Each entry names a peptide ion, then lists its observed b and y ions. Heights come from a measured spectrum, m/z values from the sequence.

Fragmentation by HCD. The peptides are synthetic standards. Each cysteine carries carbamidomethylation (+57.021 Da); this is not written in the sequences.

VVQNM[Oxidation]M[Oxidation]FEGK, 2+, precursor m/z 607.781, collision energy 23
147.113, 20 y1
199.144, 300 b2
204.134, 200 y2
327.203, 150 b3
333.177, 70 y3
441.246, 20 b4
480.245, 50 y4
508.712, 1000 y8++
558.247, 290 y9++
588.281, 30 b5
627.281, 60 y5
735.316, 20 b6
774.316, 70 y6
882.385, 30 b7
888.359, 330 y7
1011.427, 80 b8
1016.418, 420 y8
1068.449, 10 b9
1115.486, 20 y9

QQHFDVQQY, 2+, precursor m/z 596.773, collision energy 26
182.081, 370 y1
257.124, 150 b2
310.140, 580 y2
328.643, 60 b5++
378.177, 170 b6++
394.183, 120 b3
438.198, 90 y3
442.206, 700 b7++
506.236, 450 b8++
537.267, 10 y4
541.252, 80 b4
656.279, 220 b5
755.347, 850 b6
883.406, 1000 b7
936.421, 30 y7
1011.464, 160 b8

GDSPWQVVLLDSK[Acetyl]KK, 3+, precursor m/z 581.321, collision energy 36
147.113, 80 y1
173.056, 350 b2
260.088, 120 b3
266.676, 100 y4++
275.208, 170 y2
324.190, 60 y5++
380.732, 160 y6++
437.274, 150 y7++
445.313, 140 y3
486.808, 80 y8++
532.345, 550 y4
536.342, 90 y9++
600.372, 120 y10++
647.372, 1000 y5
693.411, 200 y11++
741.938, 160 y12++
760.456, 850 y6
785.454, 20 y13++
873.540, 900 y7
972.609, 680 y8
1071.677, 540 y9
1199.736, 190 y10
1385.815, 30 y11

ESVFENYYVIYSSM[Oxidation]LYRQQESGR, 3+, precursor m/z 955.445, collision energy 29
175.119, 66 y1
217.082, 377 b2
232.140, 33 y2
316.150, 328 b3
319.172, 148 y3
463.219, 82 b4
576.274, 33 y5
592.261, 33 b5
642.312, 33 y10++
685.828, 49 y11++
704.332, 49 y6
729.344, 197 y12++
810.875, 508 y13++
867.417, 558 y14++
869.368, 33 b7
916.952, 656 y15++
998.483, 1000 y16++
1080.015, 443 y17++
1081.001, 574 b17++
1137.036, 688 y18++
1201.558, 754 y19++
1244.583, 262 b10
1275.092, 639 y20++
1324.626, 49 y21++

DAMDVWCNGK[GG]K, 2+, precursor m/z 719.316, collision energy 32
147.113, 170 y1
187.071, 520 b2
318.112, 290 b3
389.251, 200 y2
433.139, 1000 b4
446.272, 620 y3
532.207, 310 b5
560.315, 70 y4
718.286, 70 b6
720.346, 250 y5
906.425, 330 y6
1005.493, 110 y7
1120.520, 150 y8

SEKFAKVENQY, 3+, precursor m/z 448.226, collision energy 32
173.092, 20 b3++
182.081, 1000 y1
217.082, 370 b2
282.145, 20 b5++
310.140, 10 y2
345.177, 120 b3
346.192, 40 b6++
395.727, 100 b7++
460.248, 170 b8++
492.245, 260 b4
499.751, 40 y8++
517.269, 210 b9++
563.282, 350 b5
691.377, 110 b6
790.446, 50 b7
1033.531, 30 b9

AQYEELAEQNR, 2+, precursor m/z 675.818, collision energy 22
175.119, 40 y1
200.103, 790 b2
289.162, 120 y2
363.166, 190 b3
417.220, 170 y3
492.209, 140 b4
546.263, 410 y4
576.270, 350 y9++
617.300, 590 y5
621.251, 140 b5
640.299, 60 y10++
730.384, 350 y6
734.336, 190 b6
805.373, 150 b7
859.427, 370 y7
934.415, 80 b8
988.469, 380 y8
1062.474, 50 b9
1151.533, 1000 y9
1176.517, 20 b10

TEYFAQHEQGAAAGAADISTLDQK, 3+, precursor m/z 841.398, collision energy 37
147.113, 210 y1
231.098, 1000 b2
275.171, 490 y2
390.198, 390 y3
394.161, 220 b3
503.282, 200 y4
541.229, 60 b4
596.257, 90 b10++
604.330, 320 y5
612.266, 50 b5
631.775, 60 b11++
667.294, 60 b12++
691.362, 710 y6
740.325, 90 b6
804.446, 290 y7
877.384, 130 b7
919.473, 280 y8
990.510, 300 y9
1006.427, 140 b8
1061.547, 90 y10
1118.569, 260 y11
1134.485, 100 b9
1189.606, 130 y12
1262.544, 90 b11
1333.581, 90 b12

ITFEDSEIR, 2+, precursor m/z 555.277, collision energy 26
175.119, 30 y1
215.139, 410 b2
288.203, 60 y2
417.246, 10 y3
448.211, 240 y7++
491.250, 20 b4
498.735, 100 y8++
504.278, 90 y4
606.277, 10 b5
619.305, 280 y5
748.347, 350 y6
895.416, 1000 y7
996.463, 350 y8